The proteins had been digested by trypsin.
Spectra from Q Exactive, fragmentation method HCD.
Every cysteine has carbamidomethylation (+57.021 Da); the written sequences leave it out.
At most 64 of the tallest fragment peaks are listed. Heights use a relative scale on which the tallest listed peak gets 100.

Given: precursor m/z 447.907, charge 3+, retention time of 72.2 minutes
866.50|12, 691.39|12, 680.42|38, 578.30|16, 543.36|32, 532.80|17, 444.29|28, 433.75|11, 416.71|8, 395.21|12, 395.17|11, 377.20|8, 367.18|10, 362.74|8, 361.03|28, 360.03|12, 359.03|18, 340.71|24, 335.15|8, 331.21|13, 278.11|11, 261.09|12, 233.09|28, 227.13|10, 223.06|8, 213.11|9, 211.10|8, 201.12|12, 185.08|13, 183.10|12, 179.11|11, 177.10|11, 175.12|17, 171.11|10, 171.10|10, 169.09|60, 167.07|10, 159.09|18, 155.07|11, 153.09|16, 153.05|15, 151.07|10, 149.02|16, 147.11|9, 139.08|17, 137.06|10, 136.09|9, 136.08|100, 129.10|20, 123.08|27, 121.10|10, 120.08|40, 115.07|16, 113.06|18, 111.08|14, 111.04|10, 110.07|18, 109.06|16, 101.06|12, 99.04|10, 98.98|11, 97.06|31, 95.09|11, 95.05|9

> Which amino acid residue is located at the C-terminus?
Arginine, written R.

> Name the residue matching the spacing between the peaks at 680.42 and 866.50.
Difference 186.08, in line with tryptophan (W) (residue mass 186.08).

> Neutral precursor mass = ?
1340.699 Da [(m/z − 1.00728) × 3].

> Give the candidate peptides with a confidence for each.
YNPTWHVIVGR
Confidence: 0.99
Runners-up: none close

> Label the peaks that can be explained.
110.07 -> imm H, 136.08 -> imm Y, 159.09 -> imm W, 175.12 -> y1, 261.09 -> b2-NH3, 278.11 -> b2, 331.21 -> y3, 340.71 -> y6^2, 433.75 -> y7^2, 444.29 -> y4, 532.80 -> y9^2, 543.36 -> y5, 680.42 -> y6, 866.50 -> y7

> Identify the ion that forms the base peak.
m/z 136.08 is imm Y: the immonium ion of tyrosine.

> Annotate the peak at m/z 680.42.
Ion: y6. m/z: 680.42. Corresponds to the last 6 residues (HVIVGR), charge 1+.

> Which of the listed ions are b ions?
b2.

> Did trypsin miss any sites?
None were missed.